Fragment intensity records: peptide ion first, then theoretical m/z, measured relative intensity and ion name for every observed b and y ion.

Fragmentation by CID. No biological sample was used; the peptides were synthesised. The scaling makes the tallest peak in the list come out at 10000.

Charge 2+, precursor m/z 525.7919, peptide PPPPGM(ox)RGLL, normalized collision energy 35
195.113 [400] [b2+]; 375.192 [100] [b7++]; 380.213 [800] [y7++]; 428.739 [10000] [y8++]; 460.245 [400] [b9++]; 477.266 [6001] [y9++]; 662.365 [100] [y6+]; 759.418 [600] [y7+]
856.471 [2200] [y8+]; 953.524 [200] [y9+]

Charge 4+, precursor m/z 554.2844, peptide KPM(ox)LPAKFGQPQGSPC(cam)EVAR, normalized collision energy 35
175.119 [100] [y1+]; 226.155 [500] [b2+]; 246.156 [500] [y2+]; 345.224 [1300] [y3+]; 366.179 [8799] [y6++]; 391.733 [200] [b7++]; 409.695 [1000] [y7++]; 438.206 [400] [y8++]
447.245 [2000] [b12+++]; 465.267 [200] [b8++]; 466.252 [1200] [b13+++]; 474.267 [3401] [y4+]; 486.274 [3201] [b4+]; 493.778 [400] [b9++]; 495.262 [4299] [b14+++]; 502.235 [200] [y9++]
527.613 [1200] [b15+++]; 544.603 [300] [y15+++]; 557.807 [1400] [b10++]; 580.957 [600] [b16+++]; 583.327 [100] [b5+]; 606.334 [200] [b11++]; 614.791 [600] [y11++]; 623.971 [500] [b17+++]
634.298 [2000] [y5+]; 654.364 [400] [b6+]; 656.994 [500] [b18+++]; 670.363 [2200] [b12++]; 680.673 [300] [b19+++]; 698.874 [1700] [b13++]; 731.350 [4399] [y6+]; 742.390 [10000] [b14++]
782.459 [1000] [b7+]; 818.383 [200] [y7+]; 870.932 [200] [b16++]; 875.404 [900] [y8+]; 935.453 [200] [b17++]

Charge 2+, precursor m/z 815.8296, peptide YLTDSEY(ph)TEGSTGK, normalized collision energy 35
277.155 [1700] [b2+]; 305.182 [800] [y3+]; 340.167 [500] [y7++]; 378.202 [2200] [b3+]; 392.214 [500] [y4+]; 449.235 [3401] [y5+]; 461.681 [400] [y8++]; 493.229 [2600] [b4+]
526.203 [300] [y9++]; 569.719 [4199] [y10++]; 578.278 [1801] [y6+]; 580.261 [1000] [b5+]; 627.232 [1200] [y11++]; 677.756 [7700] [y12++]; 679.326 [4199] [y7+]; 709.304 [2400] [b6+]
734.298 [2100] [y13++]; 922.355 [6299] [y8+]; 952.334 [1000] [b7+]; 1051.398 [3301] [y9+]; 1053.381 [900] [b8+]; 1138.430 [10000] [y10+]; 1182.424 [1700] [b9+]; 1239.445 [900] [b10+]
1253.457 [4900] [y11+]; 1326.477 [700] [b11+]; 1354.505 [7500] [y12+]; 1427.525 [200] [b12+]; 1467.589 [300] [y13+]; 1484.547 [200] [b13+]

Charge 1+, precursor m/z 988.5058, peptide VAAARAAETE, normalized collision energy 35
313.187 [200] [b4+]; 378.151 [100] [y3+]; 469.288 [2300] [b5+]; 540.325 [800] [b6+]; 611.362 [1100] [b7+]; 676.326 [300] [y6+]; 740.405 [10000] [b8+]; 747.363 [700] [y7+]
818.400 [900] [y8+]; 841.453 [3101] [b9+]; 889.437 [300] [y9+]

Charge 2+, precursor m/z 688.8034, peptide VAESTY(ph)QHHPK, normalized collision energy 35
244.166 [4399] [y2+]; 300.155 [500] [b3+]; 323.675 [300] [y5++]; 381.224 [1801] [y3+]; 445.189 [1100] [y6++]; 488.235 [400] [b5+]; 518.283 [500] [y4+]; 539.229 [8701] [y8++]
567.224 [2600] [b9++]; 603.751 [5801] [y9++]; 639.269 [9902] [y10++]; 646.342 [2000] [y5+]; 859.323 [400] [b7+]; 889.372 [3799] [y6+]; 990.419 [1100] [y7+]; 996.382 [2700] [b8+]
1077.451 [1801] [y8+]; 1133.441 [10000] [b9+]; 1206.494 [400] [y9+]

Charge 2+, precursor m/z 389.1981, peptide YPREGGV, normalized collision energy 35
118.086 [500] [y1+]; 175.108 [700] [y2+]; 232.129 [200] [y3+]; 261.123 [1100] [b2+]; 302.148 [300] [b5++]; 307.666 [6099] [y6++]; 330.659 [600] [b6++]; 361.172 [3501] [y4+]
417.224 [500] [b3+]; 517.273 [4299] [y5+]; 546.267 [500] [b4+]; 603.289 [1100] [b5+]; 614.326 [10000] [y6+]; 660.310 [2100] [b6+]

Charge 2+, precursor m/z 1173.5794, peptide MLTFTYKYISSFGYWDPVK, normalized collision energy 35
343.234 [1842] [y3+]; 458.261 [1053] [y4+]; 593.282 [526] [y10++]; 594.296 [526] [b5+]; 644.340 [1578] [y5+]; 741.870 [263] [b12++]; 757.359 [1053] [b6+]; 795.404 [526] [y13++]
807.404 [789] [y6+]; 864.425 [3420] [y7+]; 885.454 [1053] [b7+]; 927.459 [1053] [y15++]; 1000.993 [789] [y16++]; 1002.466 [789] [b16++]; 1011.493 [2896] [y8+]; 1048.517 [4211] [b8+]
1050.992 [1053] [b17++]; 1051.517 [2896] [y17++]; 1098.526 [4473] [y9+]; 1100.527 [1842] [b18++]; 1108.059 [263] [y18++]; 1161.601 [3420] [b9+]; 1185.557 [6055] [y10+]; 1248.633 [1842] [b10+]
1298.642 [6577] [y11+]; 1335.665 [526] [b11+]; 1461.705 [10000] [y12+]; 1482.734 [1053] [b12+]; 1539.755 [526] [b13+]; 1589.800 [4211] [y13+]; 1702.819 [789] [b14+]; 1752.863 [1316] [y14+]
1853.911 [1053] [y15+]; 1888.898 [789] [b15+]

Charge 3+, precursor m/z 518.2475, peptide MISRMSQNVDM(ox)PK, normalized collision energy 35
245.132 [800] [b2+]; 391.201 [200] [y3+]; 417.702 [300] [b7++]; 424.203 [200] [y7++]; 467.719 [200] [y8++]; 474.723 [700] [b8++]; 488.265 [200] [b4+]; 506.228 [2500] [y4+]
605.296 [500] [y5+]; 611.289 [100] [y10++]; 654.805 [10000] [y11++]; 703.815 [300] [b12++]; 706.337 [100] [b6+]; 711.347 [2500] [y12++]; 719.339 [800] [y6+]; 834.396 [200] [b7+]
948.439 [100] [b8+]